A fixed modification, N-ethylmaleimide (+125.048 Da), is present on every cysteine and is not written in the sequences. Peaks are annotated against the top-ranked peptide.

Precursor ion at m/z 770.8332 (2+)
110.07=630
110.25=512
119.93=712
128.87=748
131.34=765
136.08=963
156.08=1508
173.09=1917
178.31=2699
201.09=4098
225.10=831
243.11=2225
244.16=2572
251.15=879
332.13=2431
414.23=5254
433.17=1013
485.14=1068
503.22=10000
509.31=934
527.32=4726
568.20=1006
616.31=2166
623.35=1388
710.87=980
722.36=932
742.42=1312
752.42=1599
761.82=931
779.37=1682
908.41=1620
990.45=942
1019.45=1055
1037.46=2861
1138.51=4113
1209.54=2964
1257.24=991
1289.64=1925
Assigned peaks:
immonium H	110.07
immonium Y	136.08
y1	156.08
a2	173.09
b2	201.09
y2-18	225.10
y2	243.11
b3	332.13
y4	503.22
y5	616.31
prec-18^2+	761.82
y6	779.37
y7	908.41
y8-18	1019.45
y8	1037.46
y9	1138.51
y10	1209.54
Peptide call: AEMATEEYLPYSH
Certainty: 0.99
Elemental formula: C68H97N15O24S
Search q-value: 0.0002
Measured neutral mass: 1539.652 Da

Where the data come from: Organisms in this study: Yarrowia lipolytica and Rhodotorula toruloides. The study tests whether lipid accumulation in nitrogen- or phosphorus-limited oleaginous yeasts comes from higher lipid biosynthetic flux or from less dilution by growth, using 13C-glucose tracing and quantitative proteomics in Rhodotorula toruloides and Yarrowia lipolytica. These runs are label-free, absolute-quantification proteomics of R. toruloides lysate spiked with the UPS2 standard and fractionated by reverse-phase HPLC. The sample: strain: IFO0880; material: cells; method: label-free data-dependent acquisition, Orbitrap Fusion Lumos. For digestion, trypsin was used. Method used for fragmentation: HCD.